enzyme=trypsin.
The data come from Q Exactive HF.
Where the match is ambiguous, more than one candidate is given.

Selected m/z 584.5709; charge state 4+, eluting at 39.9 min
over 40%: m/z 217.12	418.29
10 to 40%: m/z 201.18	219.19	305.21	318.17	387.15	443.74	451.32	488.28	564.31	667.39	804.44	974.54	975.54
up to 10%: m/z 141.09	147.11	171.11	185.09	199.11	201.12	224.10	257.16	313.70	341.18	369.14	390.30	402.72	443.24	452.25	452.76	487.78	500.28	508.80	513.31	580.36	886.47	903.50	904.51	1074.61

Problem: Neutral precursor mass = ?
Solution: 2334.254 Da, from (m/z − 1.00728) × 4.

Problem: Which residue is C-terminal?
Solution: K, that is, lysine.

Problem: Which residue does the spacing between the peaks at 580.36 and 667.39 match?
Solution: Observed difference: 87.03. Matching residue: serine (S). Residue mass: 87.03.

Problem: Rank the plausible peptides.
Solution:
1. (itraq8)-AHIMEIQLNGGTVSEK(itraq8) [very likely, 90%]

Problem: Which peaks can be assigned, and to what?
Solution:
  667.39 y3
  443.74 b5++
  564.31 b7++
  451.32 y1
  580.36 y2
  500.28 b6++
  513.31 b2
  257.16 b2++
  886.47 b5
  313.70 b3++